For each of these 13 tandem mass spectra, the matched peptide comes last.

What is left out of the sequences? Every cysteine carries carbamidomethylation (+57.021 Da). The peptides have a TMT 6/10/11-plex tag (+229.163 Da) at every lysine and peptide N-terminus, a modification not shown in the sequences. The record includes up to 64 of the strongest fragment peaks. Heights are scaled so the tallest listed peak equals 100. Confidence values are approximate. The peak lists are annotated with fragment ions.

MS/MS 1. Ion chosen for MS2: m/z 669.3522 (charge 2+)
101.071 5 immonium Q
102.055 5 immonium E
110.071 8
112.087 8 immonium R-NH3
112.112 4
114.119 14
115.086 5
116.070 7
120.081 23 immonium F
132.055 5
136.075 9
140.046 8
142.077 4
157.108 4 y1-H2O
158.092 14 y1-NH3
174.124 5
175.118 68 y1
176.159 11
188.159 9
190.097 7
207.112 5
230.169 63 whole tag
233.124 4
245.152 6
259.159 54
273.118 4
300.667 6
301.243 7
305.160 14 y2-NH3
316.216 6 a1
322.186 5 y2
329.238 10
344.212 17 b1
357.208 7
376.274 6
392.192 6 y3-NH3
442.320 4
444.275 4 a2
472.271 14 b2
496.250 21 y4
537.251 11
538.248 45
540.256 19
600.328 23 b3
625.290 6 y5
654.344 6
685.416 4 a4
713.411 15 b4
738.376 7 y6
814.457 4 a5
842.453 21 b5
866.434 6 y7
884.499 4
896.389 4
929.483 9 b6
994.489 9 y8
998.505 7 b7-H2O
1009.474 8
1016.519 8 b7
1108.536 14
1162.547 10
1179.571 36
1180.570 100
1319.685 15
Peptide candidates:
1. NQQLESSFR (secure, 99%)

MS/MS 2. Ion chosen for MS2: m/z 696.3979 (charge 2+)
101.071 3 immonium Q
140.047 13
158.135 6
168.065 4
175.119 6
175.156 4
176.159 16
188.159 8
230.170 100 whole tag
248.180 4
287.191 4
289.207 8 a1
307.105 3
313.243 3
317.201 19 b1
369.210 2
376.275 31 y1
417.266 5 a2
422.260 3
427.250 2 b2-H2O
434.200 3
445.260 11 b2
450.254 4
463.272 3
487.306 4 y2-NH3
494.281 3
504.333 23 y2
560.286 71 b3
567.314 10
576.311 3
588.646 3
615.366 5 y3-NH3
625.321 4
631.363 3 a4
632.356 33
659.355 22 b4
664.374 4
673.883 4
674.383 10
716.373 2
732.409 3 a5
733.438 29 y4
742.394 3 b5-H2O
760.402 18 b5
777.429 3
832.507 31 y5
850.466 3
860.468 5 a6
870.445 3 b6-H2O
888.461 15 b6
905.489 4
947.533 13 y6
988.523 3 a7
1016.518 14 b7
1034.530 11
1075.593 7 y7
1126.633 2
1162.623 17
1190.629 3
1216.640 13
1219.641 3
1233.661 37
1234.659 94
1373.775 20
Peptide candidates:
1. SQDVTQQK (secure, 99%)

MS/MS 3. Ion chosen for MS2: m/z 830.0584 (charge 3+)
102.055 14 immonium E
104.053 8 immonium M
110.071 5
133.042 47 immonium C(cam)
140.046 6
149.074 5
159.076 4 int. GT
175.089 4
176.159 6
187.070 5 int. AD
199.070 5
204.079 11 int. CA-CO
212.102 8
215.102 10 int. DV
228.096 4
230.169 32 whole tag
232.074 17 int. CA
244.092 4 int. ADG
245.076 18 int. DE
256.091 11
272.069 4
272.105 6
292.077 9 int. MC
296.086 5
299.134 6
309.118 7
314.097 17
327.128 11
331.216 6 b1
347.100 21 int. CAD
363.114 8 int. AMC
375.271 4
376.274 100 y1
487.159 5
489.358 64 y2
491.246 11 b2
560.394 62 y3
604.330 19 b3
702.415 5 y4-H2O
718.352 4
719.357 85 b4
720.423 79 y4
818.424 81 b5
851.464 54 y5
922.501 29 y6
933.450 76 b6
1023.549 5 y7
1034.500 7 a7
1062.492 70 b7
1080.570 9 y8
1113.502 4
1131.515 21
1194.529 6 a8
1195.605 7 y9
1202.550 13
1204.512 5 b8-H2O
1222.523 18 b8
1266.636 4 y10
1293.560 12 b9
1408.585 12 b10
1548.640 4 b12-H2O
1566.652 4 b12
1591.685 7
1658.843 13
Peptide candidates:
1. TCLDVDECADGTAMCALK (secure, 99%)

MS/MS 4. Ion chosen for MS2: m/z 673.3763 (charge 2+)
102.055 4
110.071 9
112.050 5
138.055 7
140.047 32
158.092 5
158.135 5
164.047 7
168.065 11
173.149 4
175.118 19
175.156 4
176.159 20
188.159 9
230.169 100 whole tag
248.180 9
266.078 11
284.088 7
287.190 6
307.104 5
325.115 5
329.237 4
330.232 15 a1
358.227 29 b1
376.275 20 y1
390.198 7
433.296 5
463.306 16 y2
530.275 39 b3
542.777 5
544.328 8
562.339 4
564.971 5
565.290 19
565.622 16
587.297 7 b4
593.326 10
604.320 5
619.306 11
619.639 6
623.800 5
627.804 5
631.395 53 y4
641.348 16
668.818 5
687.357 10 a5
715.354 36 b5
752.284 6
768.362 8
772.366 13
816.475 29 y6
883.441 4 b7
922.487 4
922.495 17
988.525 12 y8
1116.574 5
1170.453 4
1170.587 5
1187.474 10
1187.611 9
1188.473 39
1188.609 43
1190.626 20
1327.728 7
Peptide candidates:
1. QGDGQPASK (secure, 99%)

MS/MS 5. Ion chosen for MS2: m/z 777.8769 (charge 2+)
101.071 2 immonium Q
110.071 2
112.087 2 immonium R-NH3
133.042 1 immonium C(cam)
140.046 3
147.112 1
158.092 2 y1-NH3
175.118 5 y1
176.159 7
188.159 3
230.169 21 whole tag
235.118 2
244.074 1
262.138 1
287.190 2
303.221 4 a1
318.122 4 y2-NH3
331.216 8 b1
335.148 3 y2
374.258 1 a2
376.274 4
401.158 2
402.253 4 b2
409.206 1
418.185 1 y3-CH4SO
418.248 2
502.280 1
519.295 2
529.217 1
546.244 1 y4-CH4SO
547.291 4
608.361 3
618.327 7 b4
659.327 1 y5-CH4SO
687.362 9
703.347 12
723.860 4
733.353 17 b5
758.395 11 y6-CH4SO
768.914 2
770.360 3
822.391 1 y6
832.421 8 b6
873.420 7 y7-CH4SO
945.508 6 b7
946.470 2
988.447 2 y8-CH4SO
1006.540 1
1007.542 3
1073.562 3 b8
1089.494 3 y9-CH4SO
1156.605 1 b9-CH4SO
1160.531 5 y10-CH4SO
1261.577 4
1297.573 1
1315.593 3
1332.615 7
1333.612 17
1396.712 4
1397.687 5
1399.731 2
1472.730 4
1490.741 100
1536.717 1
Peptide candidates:
1. TATDDVLQM[Oxidation]CR (secure, 99%)

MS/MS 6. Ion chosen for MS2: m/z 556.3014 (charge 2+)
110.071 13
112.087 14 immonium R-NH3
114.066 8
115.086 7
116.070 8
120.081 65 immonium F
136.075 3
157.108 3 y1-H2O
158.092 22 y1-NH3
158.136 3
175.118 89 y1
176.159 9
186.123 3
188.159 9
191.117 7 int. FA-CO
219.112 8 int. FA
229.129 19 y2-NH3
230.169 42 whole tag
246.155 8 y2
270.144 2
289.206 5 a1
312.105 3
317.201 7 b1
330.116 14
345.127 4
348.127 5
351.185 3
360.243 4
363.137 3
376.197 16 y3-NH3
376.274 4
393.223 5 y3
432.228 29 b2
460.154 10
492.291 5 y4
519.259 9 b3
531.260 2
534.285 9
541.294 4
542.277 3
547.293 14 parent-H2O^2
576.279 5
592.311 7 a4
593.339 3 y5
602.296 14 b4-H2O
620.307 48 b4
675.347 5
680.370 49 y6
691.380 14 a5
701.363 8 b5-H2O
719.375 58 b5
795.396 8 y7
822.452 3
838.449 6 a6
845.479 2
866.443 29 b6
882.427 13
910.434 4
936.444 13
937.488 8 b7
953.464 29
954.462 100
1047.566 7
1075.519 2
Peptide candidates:
1. SDSTVFAR (secure, 99%)

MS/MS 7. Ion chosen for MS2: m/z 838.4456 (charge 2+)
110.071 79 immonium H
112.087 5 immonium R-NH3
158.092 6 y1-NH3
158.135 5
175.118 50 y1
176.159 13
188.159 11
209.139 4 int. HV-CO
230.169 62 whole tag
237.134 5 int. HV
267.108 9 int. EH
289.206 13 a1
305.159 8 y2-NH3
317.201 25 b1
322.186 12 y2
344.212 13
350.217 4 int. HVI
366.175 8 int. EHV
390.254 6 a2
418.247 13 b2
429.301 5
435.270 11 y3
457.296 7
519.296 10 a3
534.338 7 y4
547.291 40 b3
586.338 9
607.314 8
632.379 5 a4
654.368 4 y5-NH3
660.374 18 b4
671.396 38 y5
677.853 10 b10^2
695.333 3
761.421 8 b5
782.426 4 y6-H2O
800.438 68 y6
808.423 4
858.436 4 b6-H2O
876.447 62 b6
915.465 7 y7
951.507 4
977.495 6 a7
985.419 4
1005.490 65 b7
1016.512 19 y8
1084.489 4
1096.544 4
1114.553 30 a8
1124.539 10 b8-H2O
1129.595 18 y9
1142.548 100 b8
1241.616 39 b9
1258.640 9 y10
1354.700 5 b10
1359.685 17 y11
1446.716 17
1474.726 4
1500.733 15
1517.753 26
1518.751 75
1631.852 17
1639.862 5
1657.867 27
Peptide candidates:
1. STEITDEHVIFR (secure, 99%)

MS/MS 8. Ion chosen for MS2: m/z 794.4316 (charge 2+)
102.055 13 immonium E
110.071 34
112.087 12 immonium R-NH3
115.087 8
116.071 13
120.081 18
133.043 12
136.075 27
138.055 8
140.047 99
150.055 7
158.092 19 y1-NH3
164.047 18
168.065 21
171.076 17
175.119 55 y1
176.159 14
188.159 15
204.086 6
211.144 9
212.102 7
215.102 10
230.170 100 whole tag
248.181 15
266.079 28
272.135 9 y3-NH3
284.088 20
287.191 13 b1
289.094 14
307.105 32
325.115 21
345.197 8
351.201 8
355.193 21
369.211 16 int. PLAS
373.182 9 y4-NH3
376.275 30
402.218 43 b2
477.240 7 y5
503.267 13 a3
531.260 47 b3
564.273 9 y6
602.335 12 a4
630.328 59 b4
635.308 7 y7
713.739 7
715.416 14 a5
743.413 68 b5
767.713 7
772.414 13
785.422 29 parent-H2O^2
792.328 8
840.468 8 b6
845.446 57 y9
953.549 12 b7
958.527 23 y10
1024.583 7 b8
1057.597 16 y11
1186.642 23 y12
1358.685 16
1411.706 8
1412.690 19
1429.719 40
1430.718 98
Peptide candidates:
1. GDEVLPLASSTGGR (secure, 99%)

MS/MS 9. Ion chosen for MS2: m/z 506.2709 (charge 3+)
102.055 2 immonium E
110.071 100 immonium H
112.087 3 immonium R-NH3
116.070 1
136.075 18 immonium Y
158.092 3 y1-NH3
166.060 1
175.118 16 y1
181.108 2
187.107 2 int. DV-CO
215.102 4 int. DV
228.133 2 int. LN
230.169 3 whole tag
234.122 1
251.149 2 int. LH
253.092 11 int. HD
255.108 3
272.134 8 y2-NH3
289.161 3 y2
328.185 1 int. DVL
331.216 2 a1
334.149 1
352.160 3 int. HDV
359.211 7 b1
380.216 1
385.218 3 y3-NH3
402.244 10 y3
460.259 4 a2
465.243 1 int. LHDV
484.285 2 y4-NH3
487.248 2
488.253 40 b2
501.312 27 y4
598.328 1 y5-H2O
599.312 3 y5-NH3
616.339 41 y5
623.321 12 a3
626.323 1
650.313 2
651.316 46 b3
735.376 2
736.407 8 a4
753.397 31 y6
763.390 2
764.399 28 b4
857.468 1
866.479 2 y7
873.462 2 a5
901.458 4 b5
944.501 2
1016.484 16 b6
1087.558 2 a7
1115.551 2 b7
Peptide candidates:
1. EEYLHDVLNR (secure, 99%)

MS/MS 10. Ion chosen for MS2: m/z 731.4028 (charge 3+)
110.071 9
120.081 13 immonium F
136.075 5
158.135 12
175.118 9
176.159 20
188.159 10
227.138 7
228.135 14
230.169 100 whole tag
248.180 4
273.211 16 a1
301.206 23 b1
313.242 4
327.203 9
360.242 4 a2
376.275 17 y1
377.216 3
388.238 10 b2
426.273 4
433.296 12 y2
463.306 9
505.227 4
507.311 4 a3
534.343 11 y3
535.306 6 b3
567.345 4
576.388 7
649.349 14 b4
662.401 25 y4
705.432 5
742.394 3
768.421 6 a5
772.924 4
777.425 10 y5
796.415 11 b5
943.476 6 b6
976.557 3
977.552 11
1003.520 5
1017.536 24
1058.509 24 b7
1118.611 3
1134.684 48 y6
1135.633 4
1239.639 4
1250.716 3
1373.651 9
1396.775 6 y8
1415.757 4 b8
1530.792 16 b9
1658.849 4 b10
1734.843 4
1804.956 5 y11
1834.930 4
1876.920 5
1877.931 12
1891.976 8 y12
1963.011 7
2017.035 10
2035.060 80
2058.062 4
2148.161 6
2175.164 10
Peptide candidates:
1. ASFNFFDKDQTGK (secure, 99%)

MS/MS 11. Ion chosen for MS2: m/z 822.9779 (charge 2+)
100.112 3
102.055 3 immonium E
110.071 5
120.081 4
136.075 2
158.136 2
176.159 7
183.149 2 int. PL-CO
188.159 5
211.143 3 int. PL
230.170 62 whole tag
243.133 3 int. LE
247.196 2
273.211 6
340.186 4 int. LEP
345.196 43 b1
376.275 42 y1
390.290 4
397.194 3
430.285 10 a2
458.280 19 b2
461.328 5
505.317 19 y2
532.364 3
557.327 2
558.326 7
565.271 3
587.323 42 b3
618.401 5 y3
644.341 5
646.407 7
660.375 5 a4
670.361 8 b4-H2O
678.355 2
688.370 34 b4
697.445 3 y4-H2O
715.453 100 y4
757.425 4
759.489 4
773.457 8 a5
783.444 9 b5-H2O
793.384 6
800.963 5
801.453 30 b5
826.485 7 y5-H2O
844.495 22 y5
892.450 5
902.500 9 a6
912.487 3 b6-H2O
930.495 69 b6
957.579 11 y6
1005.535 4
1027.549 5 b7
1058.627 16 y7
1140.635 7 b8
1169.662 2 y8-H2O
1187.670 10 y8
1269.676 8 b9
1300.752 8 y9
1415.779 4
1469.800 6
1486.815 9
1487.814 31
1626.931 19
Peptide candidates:
1. DLETLEPLEK (secure, 99%)

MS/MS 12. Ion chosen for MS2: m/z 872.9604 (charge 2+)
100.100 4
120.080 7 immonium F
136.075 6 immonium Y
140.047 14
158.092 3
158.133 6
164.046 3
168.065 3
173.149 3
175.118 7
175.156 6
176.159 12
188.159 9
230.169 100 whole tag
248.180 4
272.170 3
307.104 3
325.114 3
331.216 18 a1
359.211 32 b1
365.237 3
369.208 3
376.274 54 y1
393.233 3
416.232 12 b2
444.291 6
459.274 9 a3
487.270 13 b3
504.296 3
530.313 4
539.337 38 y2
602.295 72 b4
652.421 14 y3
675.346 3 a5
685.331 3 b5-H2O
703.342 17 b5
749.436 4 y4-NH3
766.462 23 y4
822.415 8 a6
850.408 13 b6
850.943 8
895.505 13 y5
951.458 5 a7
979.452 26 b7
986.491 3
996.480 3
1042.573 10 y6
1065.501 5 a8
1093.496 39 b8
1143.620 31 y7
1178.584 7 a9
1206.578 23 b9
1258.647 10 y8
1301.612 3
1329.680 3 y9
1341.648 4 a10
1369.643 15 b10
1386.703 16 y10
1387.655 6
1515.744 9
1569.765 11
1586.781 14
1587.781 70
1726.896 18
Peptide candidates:
1. EGADTFENLYK (secure, 99%)

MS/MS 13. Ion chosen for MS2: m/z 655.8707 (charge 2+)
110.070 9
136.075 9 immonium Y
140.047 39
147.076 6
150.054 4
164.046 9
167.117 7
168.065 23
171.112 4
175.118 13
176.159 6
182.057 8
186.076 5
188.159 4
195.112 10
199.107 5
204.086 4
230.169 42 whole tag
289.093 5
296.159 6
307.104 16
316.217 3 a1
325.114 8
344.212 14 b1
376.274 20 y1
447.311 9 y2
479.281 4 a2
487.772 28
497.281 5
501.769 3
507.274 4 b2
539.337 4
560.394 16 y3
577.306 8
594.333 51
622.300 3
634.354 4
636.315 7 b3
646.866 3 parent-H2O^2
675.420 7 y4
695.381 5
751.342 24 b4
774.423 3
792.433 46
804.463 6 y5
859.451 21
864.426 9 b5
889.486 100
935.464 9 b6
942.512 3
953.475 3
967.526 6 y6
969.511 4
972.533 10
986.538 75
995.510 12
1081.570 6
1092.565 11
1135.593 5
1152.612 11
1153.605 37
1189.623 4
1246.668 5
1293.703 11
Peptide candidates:
1. NYEDLAK (secure, 99%)

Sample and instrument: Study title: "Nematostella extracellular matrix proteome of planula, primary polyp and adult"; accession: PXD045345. Biological source: Nematostella vectensis. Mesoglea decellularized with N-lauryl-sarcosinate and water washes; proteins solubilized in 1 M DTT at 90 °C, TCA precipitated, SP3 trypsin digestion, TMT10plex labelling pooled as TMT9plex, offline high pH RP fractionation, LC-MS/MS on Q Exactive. Protein digestion was performed with trypsin. These spectra were measured on Q Exactive.